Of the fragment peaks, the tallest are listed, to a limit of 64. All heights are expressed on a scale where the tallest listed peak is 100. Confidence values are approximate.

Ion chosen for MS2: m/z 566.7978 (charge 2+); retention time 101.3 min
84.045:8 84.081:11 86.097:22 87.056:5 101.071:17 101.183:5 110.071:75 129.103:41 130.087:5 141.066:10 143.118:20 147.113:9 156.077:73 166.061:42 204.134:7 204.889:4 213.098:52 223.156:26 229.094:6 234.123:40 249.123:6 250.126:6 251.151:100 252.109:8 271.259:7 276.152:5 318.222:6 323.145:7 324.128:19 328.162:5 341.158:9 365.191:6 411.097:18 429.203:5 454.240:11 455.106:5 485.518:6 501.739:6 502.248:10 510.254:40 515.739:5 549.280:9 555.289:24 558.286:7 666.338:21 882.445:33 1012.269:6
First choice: LHNNVTLQGH
Confidence in the match: 0.99
Modifications: none
Elemental formula: C48H77N17O15
Theoretical neutral mass: 1131.5785 Da
Precursor error: +2.2 ppm
Explained intensity: 65%
Cleavages seen: 8 of 9
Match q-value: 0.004
Termini: one end was not made by the enzyme
Stretches of unproven order: N4-V5
Labelled peaks:
* 156.08 = y1
* 213.10 = y2
* 341.16 = y3
* 454.24 = y4
* 555.29 = y5
* 882.45 = y8
* 510.25 = y9++
* 251.15 = b2
* 365.19 = b3
* 323.15 = y3-H2O
* 324.13 = y3-NH3
* 501.74 = y9-NH3++
* 223.16 = a2
* 558.29 = precursor-NH3++
* 229.09 = int NN
* 252.11 = int HN
* 328.16 = int NNV
* 84.05 = imm. Q-NH3
* 86.10 = imm. L/I
* 87.06 = imm. N
* 101.07 = imm. Q
* 110.07 = imm. H

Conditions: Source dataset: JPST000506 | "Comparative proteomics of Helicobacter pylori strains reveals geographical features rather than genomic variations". Experimental condition: organism: Helicobacter pylori. Digestion protease: trypsin.